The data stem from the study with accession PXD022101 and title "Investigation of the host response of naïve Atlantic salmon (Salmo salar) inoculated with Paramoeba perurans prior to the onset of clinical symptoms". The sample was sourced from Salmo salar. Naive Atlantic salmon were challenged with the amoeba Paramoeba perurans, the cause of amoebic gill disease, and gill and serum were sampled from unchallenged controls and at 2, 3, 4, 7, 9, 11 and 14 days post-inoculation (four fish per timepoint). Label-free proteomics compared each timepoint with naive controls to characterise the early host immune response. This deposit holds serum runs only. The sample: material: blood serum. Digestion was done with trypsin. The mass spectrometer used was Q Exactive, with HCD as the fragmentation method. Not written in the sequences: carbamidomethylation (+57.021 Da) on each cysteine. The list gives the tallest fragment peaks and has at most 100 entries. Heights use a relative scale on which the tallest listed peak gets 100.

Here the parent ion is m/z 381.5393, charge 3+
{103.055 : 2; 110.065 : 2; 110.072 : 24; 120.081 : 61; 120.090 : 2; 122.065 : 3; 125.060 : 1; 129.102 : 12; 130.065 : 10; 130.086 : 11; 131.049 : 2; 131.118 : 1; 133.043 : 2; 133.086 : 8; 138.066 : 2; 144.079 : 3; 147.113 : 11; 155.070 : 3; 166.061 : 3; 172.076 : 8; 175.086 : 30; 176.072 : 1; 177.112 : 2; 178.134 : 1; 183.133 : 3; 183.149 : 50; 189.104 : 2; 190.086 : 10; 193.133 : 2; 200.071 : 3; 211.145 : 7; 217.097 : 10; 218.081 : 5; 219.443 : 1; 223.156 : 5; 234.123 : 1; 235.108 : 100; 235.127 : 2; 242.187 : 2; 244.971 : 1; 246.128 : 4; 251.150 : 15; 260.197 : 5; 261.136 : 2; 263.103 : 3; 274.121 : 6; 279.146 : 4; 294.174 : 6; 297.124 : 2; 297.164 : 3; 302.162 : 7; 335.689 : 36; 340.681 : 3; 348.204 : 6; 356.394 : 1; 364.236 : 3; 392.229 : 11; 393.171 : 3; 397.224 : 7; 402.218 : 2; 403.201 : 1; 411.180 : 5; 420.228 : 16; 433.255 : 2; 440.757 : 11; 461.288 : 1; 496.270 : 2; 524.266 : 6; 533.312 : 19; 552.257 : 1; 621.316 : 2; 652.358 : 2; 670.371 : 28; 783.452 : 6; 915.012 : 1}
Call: DFPIHLCLK
Conf.: secure
Other candidates: nothing close
Modified residues: only the fixed ones; Calculated monoisotopic mass: 1141.5954 Da; Error: +0.6 ppm; Cleavages seen: 7 of 8; Species: Salmo salar; Residues the ladder does not order: D1-F2
Fragment matches:
| m/z | ion |
|---|---|
| 110.072 | H immonium |
| 120.081 | F immonium |
| 129.102 | y1-H2O |
| 130.086 | y1-NH3 |
| 133.043 | C(cam) immonium |
| 147.113 | y1 |
| 183.149 | PI-CO internal |
| 211.145 | PI internal |
| 223.156 | IH-CO internal |
| 235.108 | a2 |
| 242.187 | y2-H2O |
| 246.128 | LC-CO internal |
| 251.150 | IH internal |
| 260.197 | y2 |
| 263.103 | b2 |
| 274.121 | LC internal |
| 294.174 | y7(3+) |
| 335.689 | y5(2+) |
| 348.204 | PIH internal |
| 364.236 | IHL internal |
| 392.229 | y6(2+) |
| 402.218 | y3-H2O |
| 403.201 | y3-NH3 |
| 411.180 | HLC internal |
| 420.228 | y3 |
| 440.757 | y7(2+) |
| 461.288 | PIHL internal |
| 524.266 | IHLC internal |
| 533.312 | y4 |
| 621.316 | PIHLC internal |
| 670.371 | y5 |
| 783.452 | y6 |